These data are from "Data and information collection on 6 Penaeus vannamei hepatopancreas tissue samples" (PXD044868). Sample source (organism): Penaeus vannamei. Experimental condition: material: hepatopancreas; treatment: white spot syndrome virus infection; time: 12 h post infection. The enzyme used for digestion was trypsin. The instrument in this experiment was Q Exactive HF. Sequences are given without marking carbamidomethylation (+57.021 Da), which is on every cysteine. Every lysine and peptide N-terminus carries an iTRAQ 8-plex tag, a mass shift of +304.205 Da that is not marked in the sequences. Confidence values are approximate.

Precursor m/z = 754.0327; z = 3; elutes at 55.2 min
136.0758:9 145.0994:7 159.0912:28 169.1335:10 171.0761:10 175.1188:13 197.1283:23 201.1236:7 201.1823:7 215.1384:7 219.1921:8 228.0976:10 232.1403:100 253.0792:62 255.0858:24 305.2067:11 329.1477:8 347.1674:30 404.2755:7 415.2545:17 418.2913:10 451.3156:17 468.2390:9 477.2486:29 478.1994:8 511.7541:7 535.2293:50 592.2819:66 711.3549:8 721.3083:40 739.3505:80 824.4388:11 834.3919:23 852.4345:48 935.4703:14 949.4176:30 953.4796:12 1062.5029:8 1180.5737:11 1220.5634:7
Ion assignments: 175.1188 y1, 232.1403 y2, 347.1674 y3, 535.2293 y5, 721.3083 y6, 834.3919 y7, 949.4176 y8, 1062.5029 y9, 1220.5634 y11, 592.2819 b3, 739.3505 b4, 852.4345 b5, 953.4796 b6, 935.4703 b6-H2O, 1180.5737 b9-H2O, 824.4388 a5, 197.1283 int. LT-H2O, 215.1384 int. LT, 159.0912 imm(W)
Best candidate: GDDFLTSGTLDLWGMN(deam)GR - confident, 99%
Modifications: deamidation on N16
Molecular formula: C91[13C]7H150N25[15N]O33S
Calculated mass: 2259.0785 Da
Matched intensity: 68%
Bonds covered: 13 of 17
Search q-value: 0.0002
Precursor neutral mass: 2259.076 Da
Order taken from the database: G1-D3, G8-T9, G14-M15